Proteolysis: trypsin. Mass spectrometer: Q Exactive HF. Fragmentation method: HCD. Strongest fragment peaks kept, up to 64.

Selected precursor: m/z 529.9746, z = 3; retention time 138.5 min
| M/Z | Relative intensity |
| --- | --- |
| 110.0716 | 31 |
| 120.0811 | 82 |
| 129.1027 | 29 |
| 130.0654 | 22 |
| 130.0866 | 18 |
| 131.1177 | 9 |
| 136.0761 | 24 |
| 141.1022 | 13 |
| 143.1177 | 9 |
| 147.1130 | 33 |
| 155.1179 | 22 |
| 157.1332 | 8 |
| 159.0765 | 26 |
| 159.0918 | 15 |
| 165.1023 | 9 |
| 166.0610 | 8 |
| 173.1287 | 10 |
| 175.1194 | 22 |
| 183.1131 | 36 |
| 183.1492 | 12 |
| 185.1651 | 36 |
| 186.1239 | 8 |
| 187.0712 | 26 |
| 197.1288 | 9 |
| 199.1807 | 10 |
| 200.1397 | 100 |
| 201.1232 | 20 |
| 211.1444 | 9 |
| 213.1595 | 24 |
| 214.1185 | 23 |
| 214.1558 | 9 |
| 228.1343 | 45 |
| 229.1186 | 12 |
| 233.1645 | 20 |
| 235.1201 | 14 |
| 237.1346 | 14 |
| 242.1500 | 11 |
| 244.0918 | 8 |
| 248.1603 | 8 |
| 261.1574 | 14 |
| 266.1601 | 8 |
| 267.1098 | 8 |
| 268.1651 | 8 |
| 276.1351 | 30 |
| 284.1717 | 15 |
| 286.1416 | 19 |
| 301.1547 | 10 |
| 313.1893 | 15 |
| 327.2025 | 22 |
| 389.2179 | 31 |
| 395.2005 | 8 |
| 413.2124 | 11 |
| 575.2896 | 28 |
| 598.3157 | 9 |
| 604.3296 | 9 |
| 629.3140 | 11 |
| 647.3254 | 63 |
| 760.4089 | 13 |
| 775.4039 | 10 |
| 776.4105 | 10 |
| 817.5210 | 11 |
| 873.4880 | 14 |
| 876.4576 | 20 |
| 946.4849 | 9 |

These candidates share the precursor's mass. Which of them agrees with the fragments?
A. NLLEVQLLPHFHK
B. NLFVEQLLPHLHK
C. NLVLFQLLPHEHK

C = NLVLFQLLPHEHK.

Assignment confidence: firm, 99%
Fragment ions: y1 147.1130, y2 284.1717, y3 413.2124, y5 647.3254, y6 760.4089, y7 873.4880, b2 228.1343, b3 327.2025, y1-H2O 129.1027, y1-NH3 130.0866, y2-H2O 266.1601, y3-H2O 395.2005, y5-H2O 629.3140, a2 200.1397, int LFQ 389.2179, Imm-H 110.0716, Imm-F 120.0811
Probably co-isolated: DAVVNVITSISNAQR, charge 3, m/z 529.62; its peaks: y1 175.1194, b2 187.0712, b3 286.1416, y5 575.2896, b6 598.3157, y7 775.4039, y8 876.4576